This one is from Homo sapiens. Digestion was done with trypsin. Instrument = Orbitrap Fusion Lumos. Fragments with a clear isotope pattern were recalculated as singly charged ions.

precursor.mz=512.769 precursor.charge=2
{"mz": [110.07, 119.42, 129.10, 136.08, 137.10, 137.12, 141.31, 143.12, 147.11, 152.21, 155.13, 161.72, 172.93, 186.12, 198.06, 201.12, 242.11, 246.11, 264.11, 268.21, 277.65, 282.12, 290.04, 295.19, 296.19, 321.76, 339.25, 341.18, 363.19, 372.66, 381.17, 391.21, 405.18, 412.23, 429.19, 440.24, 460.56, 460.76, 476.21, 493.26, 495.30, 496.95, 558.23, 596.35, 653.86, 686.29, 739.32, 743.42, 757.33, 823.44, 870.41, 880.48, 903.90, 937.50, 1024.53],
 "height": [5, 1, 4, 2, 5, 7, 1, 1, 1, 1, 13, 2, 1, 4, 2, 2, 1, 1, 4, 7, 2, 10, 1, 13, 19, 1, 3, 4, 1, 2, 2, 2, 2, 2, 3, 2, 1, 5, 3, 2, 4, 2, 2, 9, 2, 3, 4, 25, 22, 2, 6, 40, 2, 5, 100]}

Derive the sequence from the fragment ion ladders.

Precursor m/z 512.769 at 2+ works out to 1023.523 Da neutral mass.

y-ion series, C-terminus onward, starting at 19.018 (water plus a proton):
y1 155.13: +136.11 = K(+8.01)
y2 268.21: +113.08 = L/I
y3 339.25: +71.04 = A
y5 596.35: +257.10 = perhaps A + W, or E + Q (order unknown)
y6 743.42: +147.07 = F
y7 880.48: +137.06 = H
y8 937.50: +57.02 = G
Intact peptide (MH+) less the final y ion: 87.03 = S

Reading the b ions from the N-terminus, with a proton (1.007) as the start:
b ion 282.12: +281.11 = an unread stretch
b ion 429.19: +147.07 = F
b ion 558.23: +129.04 = E
b ion 686.29: +128.06 = Q
b ion 757.33: +71.04 = A
b ion 870.41: +113.08 = L/I
From the last b ion to the whole peptide (MH+, less water): 136.11 = K(+8.01)

This spectrum was matched to SGHFEQAIK[Label:13C(6)15N(2)], which has a computed mass of 1023.523 Da. These steps cannot tell L from I.

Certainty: 0.99
Peak assignments:
155.13 y1
268.21 y2
339.25 y3
596.35 y5
743.42 y6
880.48 y7
937.50 y8
282.12 b3
429.19 b4
558.23 b5
686.29 b6
757.33 b7
870.41 b8
137.12 y1-H2O
264.11 b3-H2O
739.32 b7-H2O
1024.53 prec
405.18 internal-FEQ
476.21 internal-FEQA
110.07 immonium H